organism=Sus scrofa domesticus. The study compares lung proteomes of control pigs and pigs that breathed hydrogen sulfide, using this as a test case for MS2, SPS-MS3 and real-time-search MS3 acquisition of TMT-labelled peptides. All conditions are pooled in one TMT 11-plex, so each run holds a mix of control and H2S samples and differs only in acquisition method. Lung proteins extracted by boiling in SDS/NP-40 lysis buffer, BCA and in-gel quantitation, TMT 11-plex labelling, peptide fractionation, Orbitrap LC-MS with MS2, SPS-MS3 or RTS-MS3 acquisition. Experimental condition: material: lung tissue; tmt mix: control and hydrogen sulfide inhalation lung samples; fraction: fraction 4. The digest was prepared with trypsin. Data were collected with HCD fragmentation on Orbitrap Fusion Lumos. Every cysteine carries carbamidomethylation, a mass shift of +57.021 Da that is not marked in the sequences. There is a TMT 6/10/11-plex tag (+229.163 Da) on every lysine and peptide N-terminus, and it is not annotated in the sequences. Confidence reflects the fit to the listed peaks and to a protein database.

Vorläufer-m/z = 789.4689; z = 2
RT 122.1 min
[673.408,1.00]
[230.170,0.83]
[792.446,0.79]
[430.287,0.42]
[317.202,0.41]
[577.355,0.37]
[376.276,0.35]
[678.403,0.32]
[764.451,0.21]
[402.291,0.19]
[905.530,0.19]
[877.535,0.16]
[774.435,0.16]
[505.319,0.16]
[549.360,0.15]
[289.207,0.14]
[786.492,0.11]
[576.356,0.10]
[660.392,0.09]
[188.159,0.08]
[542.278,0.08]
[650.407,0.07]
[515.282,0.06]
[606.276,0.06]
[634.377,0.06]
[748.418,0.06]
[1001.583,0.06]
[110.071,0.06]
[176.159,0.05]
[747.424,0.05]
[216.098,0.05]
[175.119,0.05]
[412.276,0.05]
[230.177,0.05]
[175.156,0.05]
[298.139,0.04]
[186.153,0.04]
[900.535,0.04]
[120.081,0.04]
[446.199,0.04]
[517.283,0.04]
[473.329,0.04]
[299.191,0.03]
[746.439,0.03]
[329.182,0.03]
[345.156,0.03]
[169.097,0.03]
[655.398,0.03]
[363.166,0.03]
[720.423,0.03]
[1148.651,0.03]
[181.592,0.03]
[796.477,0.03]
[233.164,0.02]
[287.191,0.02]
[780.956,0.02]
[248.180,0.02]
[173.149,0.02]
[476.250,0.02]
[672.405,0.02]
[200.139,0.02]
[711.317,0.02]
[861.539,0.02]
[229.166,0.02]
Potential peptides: {"SLFTNIPAEK": 0.99}
Chemical formula: C67[13C]8H122N14[15N]2O20
Calculated mass: 1576.9230 Da
Bonds covered: 9 of 9
Measured neutral mass: 1576.923 Da
Matched peaks:
| m/z | ion |
|---|---|
| 376.276 | y1 +K |
| 505.319 | y2 +E |
| 576.356 | y3 +A |
| 673.408 | y4 +P |
| 786.492 | y5 +I |
| 900.535 | y6 +N |
| 1001.583 | y7 +T |
| 1148.651 | y8 +F |
| 317.202 | b1 +S |
| 430.287 | b2 +L |
| 577.355 | b3 +F |
| 678.403 | b4 +T |
| 792.446 | b5 +N |
| 905.530 | b6 +I |
| 655.398 | y4-H2O |
| 412.276 | b2-H2O |
| 660.392 | b4-H2O |
| 774.435 | b5-H2O |
| 289.207 | a1 |
| 402.291 | a2 |
| 549.360 | a3 |
| 650.407 | a4 |
| 764.451 | a5 |
| 877.535 | a6 |
| 780.956 | precursor-NH3++ |
| 169.097 | int. PA |
| 216.098 | int. TN |
| 298.139 | int. PAE |
| 329.182 | int. TNI |
| 345.156 | int. FTN-H2O |
| 363.166 | int. FTN |
| 476.250 | int. LFTN |
| 120.081 | imm(F) |
| 230.170 | intact tag |